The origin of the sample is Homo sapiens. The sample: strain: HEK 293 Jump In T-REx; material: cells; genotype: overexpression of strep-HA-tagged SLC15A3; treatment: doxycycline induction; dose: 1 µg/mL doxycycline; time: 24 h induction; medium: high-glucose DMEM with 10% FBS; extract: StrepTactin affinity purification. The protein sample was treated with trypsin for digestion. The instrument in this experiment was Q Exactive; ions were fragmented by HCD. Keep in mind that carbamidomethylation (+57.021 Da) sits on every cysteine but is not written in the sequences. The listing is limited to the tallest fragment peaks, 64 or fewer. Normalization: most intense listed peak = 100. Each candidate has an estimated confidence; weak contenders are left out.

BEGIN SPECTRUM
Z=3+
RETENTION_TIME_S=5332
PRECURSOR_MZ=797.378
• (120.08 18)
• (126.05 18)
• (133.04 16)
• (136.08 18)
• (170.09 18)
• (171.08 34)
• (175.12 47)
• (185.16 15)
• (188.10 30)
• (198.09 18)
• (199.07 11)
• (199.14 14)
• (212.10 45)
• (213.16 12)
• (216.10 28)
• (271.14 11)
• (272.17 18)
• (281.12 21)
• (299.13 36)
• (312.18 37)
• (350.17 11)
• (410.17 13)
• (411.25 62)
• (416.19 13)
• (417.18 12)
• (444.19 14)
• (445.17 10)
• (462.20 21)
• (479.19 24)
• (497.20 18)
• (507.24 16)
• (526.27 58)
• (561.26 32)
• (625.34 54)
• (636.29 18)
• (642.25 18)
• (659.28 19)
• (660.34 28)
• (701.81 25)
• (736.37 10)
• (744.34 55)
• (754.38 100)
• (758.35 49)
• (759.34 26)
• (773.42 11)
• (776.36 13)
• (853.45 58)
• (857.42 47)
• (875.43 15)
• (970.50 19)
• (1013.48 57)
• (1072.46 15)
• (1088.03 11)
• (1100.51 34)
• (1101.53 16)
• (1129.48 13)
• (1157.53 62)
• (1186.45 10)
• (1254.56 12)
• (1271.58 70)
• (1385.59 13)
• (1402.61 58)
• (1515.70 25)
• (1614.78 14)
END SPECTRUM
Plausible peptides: {"QSPNSYVVIMNGSCVEVDVHR": "confident, 99%"}
Chemical formula: C100H160N30O34S2
Theoretical neutral mass: 2389.1155 Da
Cleavages seen: 16 of 20
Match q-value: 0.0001
Protein's organism: Homo sapiens
Precursor neutral mass: 2389.112 Da
Assignments:
754.38: y6+
1271.58: y11+
1157.53: y10+
411.25: y3+
526.27: y4+
853.45: y7+
1402.61: y12+
1013.48: y8+
625.34: y5+
758.35: y13++
175.12: y1+
857.42: y15++
212.10: PN internal
312.18: y2+
299.13: SPN internal
1100.51: y9+
561.26: PNSYV internal
188.10: a2+
216.10: b2+
759.34: b7-NH3+
701.81: y12++
1515.70: y13+
281.12: SPN-H2O internal
462.20: PNSY internal
970.50: b9-H2O+
659.28: b6-H2O+
198.09: b2-H2O+
497.20: b5-NH3+
636.29: y11++
136.08: imm(Y)
1101.53: b10-H2O+
133.04: imm(C(cam))
507.24: y8++
875.43: b8+
185.16: VI-CO internal
1614.78: y14+
199.14: VV internal
776.36: b7+
1385.59: y12-NH3+
410.17: b4-NH3+
416.19: IMNG internal
1254.56: y11-NH3+
213.16: VI internal
199.07: b2-NH3+
1088.03: y19++
350.17: SYV internal
736.37: y6-H2O+